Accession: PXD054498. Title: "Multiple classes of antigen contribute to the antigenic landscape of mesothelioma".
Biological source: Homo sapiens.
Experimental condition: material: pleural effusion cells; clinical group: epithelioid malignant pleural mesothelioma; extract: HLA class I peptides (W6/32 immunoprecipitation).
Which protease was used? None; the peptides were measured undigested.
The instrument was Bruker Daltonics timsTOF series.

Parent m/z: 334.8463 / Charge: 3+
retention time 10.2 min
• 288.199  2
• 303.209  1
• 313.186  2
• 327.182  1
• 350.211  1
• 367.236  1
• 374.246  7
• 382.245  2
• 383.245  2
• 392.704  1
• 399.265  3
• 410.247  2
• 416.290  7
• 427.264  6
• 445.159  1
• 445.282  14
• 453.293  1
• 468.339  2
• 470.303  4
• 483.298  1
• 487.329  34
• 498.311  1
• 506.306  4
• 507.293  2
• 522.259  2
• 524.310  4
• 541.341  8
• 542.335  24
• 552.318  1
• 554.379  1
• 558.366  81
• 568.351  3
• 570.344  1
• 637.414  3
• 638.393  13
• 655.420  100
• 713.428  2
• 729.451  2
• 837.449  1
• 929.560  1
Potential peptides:
1. SEMPAAKRL, 0.99
Mods: none
Elemental formula: C42H75N13O13S
Theoretical neutral mass: 1001.5328 Da
Explained intensity: 72%
Bond coverage: 5 of 8
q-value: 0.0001
Species: Homo sapiens
Annotation:
| m/z | ion |
|---|---|
| 288.20 | y2 |
| 416.29 | y3 |
| 487.33 | y4 |
| 558.37 | y5 |
| 655.42 | y6 |
| 445.16 | b4 |
| 399.27 | y3-NH3 |
| 470.30 | y4-NH3 |
| 541.34 | y5-NH3 |
| 638.39 | y6-NH3 |